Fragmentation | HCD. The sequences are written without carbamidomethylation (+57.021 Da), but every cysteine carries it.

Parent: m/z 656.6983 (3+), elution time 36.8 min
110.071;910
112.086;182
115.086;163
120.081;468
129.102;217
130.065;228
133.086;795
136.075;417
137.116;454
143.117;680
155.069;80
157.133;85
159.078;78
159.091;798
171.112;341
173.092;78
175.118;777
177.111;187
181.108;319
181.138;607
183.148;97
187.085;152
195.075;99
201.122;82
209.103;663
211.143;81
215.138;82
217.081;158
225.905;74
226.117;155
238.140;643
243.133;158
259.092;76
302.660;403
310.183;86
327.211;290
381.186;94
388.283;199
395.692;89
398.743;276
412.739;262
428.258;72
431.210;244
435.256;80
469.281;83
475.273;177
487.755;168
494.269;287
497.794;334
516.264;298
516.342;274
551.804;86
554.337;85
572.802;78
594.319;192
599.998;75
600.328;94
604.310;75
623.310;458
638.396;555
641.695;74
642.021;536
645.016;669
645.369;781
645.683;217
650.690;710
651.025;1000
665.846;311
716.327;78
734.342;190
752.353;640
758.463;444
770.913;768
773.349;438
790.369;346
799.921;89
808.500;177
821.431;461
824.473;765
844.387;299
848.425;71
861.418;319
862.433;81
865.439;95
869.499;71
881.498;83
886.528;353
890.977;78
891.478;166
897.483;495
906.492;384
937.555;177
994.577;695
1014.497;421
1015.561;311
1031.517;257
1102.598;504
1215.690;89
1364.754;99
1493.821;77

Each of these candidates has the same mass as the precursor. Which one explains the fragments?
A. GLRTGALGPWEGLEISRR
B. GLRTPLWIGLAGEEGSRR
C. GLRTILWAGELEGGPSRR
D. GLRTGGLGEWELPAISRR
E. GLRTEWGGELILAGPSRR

The answer is B, GLRTPLWIGLAGEEGSRR. The b and y ions that match come to 7 for A, 30 for B, 7 for C, 7 for D and 7 for E.

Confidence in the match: confident
Peak identities: 651.025 -> prec-NH3³⁺ | 159.091 -> imm(W) | 175.118 -> y1 | 770.913 -> y14²⁺ | 824.473 -> b7 | 650.690 -> prec-H2O³⁺ | 994.577 -> b9 | 143.117 -> a2 | 238.140 -> y4²⁺ | 638.396 -> b6 | 897.483 -> b17²⁺ | 821.431 -> y15²⁺ | 773.349 -> y7-NH3 | 1014.497 -> y10-NH3 | 302.660 -> y5²⁺ | 790.369 -> y7 | 171.112 -> b2 | 497.794 -> b9²⁺ | 861.418 -> y8 | 665.846 -> y12²⁺ | 844.387 -> y8-NH3 | 516.264 -> y10²⁺ | 327.211 -> b3 | 412.739 -> b7²⁺ | 1031.517 -> y10 | 431.210 -> y8²⁺ | 112.086 -> imm(R-NH3) | 475.273 -> y4 | 937.555 -> b8 | 487.755 -> y9²⁺ | 1364.754 -> b13 | 183.148 -> int. PL-CO | 395.692 -> y7²⁺ | 310.183 -> b3-NH3 | 554.337 -> b10²⁺ | 469.281 -> b8²⁺ | 211.143 -> int. PL | 572.802 -> y11²⁺ | 716.327 -> y6-NH3 | 890.977 -> y16-NH3²⁺ | 1493.821 -> b14 | 259.092 -> int. EE | 604.310 -> y5 | 428.258 -> b4